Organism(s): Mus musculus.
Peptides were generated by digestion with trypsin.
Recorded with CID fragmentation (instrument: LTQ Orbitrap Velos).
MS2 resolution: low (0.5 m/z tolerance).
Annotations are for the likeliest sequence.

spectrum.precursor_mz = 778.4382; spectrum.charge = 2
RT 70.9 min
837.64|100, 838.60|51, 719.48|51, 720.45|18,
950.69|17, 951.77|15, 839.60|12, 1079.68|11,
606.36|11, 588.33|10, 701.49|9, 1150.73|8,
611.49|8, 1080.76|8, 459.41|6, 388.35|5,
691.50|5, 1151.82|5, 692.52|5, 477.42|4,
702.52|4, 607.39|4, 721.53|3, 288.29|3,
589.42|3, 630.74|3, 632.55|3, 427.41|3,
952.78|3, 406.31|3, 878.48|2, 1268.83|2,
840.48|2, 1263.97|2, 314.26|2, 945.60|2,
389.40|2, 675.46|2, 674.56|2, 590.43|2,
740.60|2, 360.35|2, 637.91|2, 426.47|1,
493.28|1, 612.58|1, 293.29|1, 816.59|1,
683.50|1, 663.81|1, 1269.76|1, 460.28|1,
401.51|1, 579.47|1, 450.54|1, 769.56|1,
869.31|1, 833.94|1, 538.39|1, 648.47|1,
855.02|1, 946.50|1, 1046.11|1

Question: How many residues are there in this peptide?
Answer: 13 residues long.

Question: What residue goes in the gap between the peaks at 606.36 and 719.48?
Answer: A gap of 113.12 fits leucine or isoleucine (L/I), residue mass 113.08.

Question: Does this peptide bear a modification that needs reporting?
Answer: None to report.

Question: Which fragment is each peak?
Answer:
y7: 837.64
y7 isotope: 838.60
b6: 719.48
b6 isotope: 720.45
y8: 950.69
y9: 1079.68
b5: 606.36
b5-H2O: 588.33
b6-H2O: 701.49
y10: 1150.73
y5: 611.49
y9 isotope: 1080.76
b4-H2O: 459.41
b3-H2O: 388.35
y10 isotope: 1151.82
b4: 477.42
b6-H2O isotope: 702.52
b5 isotope: 607.39
y2: 288.29
b5-H2O isotope: 589.42
y11++: 632.55
b3: 406.31
b11: 1268.83
y11: 1263.97
y5 isotope: 612.58
b11 isotope: 1269.76
b4-H2O isotope: 460.28

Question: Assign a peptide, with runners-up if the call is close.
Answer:
1. EYLAELPEPLLLR: 99%

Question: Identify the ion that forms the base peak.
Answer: Assignment for m/z 837.64: y7, i.e. the last 7 residues (PEPLLLR), charge 1+.

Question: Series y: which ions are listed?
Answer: y2, y5, y7, y8, y9, y10 and y11.